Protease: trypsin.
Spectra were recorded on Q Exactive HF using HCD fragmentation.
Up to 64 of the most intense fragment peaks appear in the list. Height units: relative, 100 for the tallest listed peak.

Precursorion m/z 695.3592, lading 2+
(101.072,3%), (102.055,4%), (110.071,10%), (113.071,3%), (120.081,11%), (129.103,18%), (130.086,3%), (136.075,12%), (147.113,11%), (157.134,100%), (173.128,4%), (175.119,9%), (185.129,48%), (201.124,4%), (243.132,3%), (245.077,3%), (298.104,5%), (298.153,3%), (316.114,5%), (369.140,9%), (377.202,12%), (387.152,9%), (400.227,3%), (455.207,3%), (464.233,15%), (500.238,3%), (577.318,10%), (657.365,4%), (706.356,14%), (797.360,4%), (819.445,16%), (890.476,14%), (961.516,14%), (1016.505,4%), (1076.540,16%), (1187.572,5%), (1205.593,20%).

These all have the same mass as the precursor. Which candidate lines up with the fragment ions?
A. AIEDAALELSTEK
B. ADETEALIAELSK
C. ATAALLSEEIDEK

Selected: A, AIEDAALELSTEK. A count of matched b and y ions gives 12 for A, 2 for B and 1 for C.

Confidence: 0.99
Ions assigned:
mz,ion
102.055,Imm-E
129.103,y1-H2O
130.086,y1-NH3
147.113,y1
157.134,a2
173.128,int. LS-CO
185.129,b2
201.124,int. LS
243.132,int. IE
245.077,int. ED
298.104,int. EDA-H2O
316.114,int. EDA
377.202,y3
387.152,int. EDAA
464.233,y4
500.238,b5
577.318,y5
706.356,y6
819.445,y7
890.476,y8
961.516,y9
1076.540,y10
1187.572,y11-H2O
1205.593,y11